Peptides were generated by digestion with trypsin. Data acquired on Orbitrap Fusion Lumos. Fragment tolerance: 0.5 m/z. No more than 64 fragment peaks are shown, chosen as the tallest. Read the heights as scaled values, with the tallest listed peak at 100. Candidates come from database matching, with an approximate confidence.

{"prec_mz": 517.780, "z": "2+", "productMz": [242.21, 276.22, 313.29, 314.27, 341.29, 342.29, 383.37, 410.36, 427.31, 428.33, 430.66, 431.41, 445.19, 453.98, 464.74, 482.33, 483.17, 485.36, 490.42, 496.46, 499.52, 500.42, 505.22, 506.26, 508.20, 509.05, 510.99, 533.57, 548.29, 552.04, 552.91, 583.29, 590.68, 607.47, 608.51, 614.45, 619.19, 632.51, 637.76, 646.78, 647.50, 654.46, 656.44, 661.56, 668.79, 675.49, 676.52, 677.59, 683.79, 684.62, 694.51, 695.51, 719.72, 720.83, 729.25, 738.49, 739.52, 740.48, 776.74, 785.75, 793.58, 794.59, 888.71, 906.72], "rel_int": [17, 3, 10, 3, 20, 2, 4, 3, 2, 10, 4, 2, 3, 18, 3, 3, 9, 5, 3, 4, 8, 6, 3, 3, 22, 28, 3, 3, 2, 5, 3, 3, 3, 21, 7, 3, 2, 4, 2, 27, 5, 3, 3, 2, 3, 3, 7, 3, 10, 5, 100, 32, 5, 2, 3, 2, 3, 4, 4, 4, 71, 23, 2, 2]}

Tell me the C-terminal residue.
K, lysine.

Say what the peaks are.
m/z 242.21: b3
m/z 313.29: a4
m/z 341.29: b4
m/z 410.36: b5-H2O
m/z 428.33: b5
m/z 453.98: y8++
m/z 509.05: precursor-H2O++
m/z 607.47: y5
m/z 608.51: y5 13C
m/z 654.46: b7-H2O
m/z 676.52: y6-H2O
m/z 677.59: y6-H2O 13C
m/z 694.51: y6
m/z 695.51: y6 13C
m/z 793.58: y7
m/z 794.59: y7 13C

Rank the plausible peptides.
  AGIVSPFTDK (confident, 99%)